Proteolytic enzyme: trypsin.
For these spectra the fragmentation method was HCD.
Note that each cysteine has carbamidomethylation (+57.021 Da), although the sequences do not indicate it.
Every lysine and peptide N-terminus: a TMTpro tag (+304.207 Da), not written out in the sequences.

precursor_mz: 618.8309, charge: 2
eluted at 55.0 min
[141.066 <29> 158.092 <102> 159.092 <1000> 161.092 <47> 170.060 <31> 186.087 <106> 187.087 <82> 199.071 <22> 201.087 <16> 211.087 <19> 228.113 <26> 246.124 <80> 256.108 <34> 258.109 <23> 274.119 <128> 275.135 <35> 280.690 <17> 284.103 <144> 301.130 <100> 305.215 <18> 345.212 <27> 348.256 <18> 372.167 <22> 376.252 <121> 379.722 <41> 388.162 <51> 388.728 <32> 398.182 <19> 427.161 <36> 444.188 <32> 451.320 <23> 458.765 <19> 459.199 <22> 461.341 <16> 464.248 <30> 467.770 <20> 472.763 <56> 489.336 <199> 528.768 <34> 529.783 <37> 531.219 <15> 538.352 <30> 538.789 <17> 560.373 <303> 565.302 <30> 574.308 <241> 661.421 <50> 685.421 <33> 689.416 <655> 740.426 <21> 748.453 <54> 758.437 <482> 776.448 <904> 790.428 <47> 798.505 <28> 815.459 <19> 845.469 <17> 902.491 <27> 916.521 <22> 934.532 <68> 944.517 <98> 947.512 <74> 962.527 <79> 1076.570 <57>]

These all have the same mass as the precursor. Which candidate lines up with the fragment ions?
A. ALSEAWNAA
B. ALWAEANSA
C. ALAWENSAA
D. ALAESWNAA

D.

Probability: 99%
Explained peaks: y2 (161.09) | y3 (275.14) | b1 (376.25) | b2 (489.34) | b3 (560.37) | b4 (689.42) | b5 (776.45) | b6 (962.53) | b7 (1076.57) | y3-NH3 (258.11) | y4-NH3 (444.19) | y5-NH3 (531.22) | b5-H2O (758.44) | b6-H2O (944.52) | a1 (348.26) | a2 (461.34) | a4 (661.42) | a5 (748.45) | a6 (934.53) | int NA-CO (158.09) | int NA (186.09) | int AE (201.09) | int SW-CO (246.12) | int SW-H2O (256.11) | int SW (274.12) | int WN (301.13) | int WNA (372.17) | int SWN (388.16) | int SWNA (459.20) | W immonium (159.09) | cleaved tag (305.22)